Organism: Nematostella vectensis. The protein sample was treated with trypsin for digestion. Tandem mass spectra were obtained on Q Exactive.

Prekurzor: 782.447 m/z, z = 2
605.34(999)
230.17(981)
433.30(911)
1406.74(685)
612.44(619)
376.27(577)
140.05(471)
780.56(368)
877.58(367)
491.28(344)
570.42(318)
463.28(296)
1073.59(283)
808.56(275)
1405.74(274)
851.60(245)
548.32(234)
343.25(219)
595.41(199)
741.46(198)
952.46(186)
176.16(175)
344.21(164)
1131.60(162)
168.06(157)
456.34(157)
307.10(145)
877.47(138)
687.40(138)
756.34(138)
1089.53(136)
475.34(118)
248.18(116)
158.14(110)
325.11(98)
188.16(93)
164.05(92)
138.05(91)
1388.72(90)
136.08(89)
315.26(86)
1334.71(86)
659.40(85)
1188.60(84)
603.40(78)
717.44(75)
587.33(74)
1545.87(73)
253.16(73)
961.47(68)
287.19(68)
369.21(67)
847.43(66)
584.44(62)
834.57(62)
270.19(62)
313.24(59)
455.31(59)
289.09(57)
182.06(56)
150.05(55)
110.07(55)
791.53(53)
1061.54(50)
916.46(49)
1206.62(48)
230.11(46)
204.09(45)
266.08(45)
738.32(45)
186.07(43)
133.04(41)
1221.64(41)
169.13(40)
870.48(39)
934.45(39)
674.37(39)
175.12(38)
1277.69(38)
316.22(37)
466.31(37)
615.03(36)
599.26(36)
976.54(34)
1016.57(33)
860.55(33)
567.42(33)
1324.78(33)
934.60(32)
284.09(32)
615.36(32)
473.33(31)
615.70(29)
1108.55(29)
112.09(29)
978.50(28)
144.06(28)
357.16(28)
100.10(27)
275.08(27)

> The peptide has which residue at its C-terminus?
K, lysine.

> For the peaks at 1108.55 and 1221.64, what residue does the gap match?
It works out to 113.09, which fits leucine or isoleucine (L/I) (residue mass 113.08).

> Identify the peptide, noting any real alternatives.
  (tmt)-ILRPVC(triox)GDGK(tmt) [90%]

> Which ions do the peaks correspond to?
- immonium R-NH3, 112.09
- whole tag, 230.17
- a1, 315.26
- b1, 343.25
- y1, 376.27
- y2, 433.30
- b2, 456.34
- int(LRPV), 466.31
- y3, 548.32
- a3, 584.44
- y4-H2O, 587.33
- b3-NH3, 595.41
- y4, 605.34
- b3, 612.44
- y5-H2O, 738.32
- y5, 756.34
- a5, 780.56
- b5-NH3, 791.53
- b5, 808.56
- y7-H2O, 934.45
- y7, 952.46
- b7, 1016.57
- y8, 1108.55
- b8, 1131.60
- y9, 1221.64

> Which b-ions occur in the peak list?
b1, b2, b3, b5, b7 and b8.

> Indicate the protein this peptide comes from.
Kazal-like domain-containing protein (NEMVEDRAFT_v1g205537, A7S1Y8), residues 496 to 505.